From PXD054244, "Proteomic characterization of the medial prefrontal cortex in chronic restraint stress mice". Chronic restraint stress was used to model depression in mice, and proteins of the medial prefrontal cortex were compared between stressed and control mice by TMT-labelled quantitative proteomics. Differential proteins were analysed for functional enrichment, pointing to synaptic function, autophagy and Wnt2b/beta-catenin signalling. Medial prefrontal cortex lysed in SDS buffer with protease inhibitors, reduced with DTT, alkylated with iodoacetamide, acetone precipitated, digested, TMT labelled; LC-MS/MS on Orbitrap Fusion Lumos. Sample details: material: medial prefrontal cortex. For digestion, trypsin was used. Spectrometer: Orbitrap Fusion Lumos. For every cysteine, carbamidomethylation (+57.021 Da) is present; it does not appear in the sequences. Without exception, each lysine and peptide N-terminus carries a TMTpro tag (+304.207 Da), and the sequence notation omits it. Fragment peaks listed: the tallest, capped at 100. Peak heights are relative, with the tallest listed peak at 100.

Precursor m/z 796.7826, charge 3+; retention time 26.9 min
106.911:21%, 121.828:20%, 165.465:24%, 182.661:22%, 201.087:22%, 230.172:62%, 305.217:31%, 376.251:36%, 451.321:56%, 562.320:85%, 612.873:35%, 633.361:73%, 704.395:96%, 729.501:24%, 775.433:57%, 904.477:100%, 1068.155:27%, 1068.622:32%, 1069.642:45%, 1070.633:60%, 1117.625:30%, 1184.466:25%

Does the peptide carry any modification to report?
Negative.

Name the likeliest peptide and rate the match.
AADAAAEPYPEDKK
Match probability: 0.99

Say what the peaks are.
451.321 is y1+; 612.873 is y5++; 376.251 is b1+; 562.320 is b3+; 633.361 is b4+; 704.395 is b5+; 775.433 is b6+; 904.477 is b7+; 201.087 is AE internal; 305.217 is cleaved tag